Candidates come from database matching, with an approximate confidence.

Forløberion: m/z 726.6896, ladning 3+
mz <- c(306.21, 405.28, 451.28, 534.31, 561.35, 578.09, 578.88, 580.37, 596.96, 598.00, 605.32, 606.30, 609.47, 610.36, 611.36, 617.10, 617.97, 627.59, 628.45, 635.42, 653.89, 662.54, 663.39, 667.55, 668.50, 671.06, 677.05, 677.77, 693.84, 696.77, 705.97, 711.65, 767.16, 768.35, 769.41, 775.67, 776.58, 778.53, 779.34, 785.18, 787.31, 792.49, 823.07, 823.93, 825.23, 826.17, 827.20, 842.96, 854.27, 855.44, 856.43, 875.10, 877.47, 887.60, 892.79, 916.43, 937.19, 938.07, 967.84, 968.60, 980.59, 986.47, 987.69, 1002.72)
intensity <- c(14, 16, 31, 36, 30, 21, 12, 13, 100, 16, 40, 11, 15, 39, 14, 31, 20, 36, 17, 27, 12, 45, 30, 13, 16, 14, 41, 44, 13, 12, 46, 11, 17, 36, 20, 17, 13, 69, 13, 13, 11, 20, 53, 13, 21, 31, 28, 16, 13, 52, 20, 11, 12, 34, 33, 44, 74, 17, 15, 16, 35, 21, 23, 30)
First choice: [TMTpro]-SAFPGIDEAMSYAEVMR
Confidence in the match: good, 90%
Formula: C89[13C]7H149N21[15N]2O30S2
Mass error: +0.6 ppm
Backbone bonds with an ion: 11 of 16
Organism: Homo sapiens
Peptide ends: one end was not made by the enzyme
Order taken from the database: S1-F3, P4-I6, D7-E8
Peak annotations: y2 = 306.21 | y3 = 405.28 | y4 = 534.31 | b8++ = 561.35 | b9++ = 596.96 | y5 = 605.32 | y5 isotope = 606.30 | b3 = 610.36 | b3 isotope = 611.36 | b10++ = 662.54 | b11++ = 705.97 | y6 = 768.35 | y6 isotope = 769.41 | b12-H2O++ = 778.53 | y14++ = 785.18 | b12++ = 787.31 | b13++ = 823.07 | y7 = 855.44 | y7 isotope = 856.43 | b6 = 877.47 | b14++ = 887.60 | b15++ = 937.19 | y8 = 986.47 | b16++ = 1002.72

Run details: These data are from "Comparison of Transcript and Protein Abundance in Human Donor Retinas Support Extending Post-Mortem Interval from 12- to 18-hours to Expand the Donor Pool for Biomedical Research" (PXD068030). The sample was prepared from Homo sapiens. Sample conditions: material: retina (macular punch inferior to fovea); mixed in multiplex: post-mortem interval 12 h and 18 h, 7 donors; fraction: high pH fraction 27% acetonitrile. The protein sample was treated with trypsin for digestion. Peptides were fragmented with CID and the spectra were recorded on Orbitrap Eclipse. Expect fragment mass errors of up to 0.5 m/z.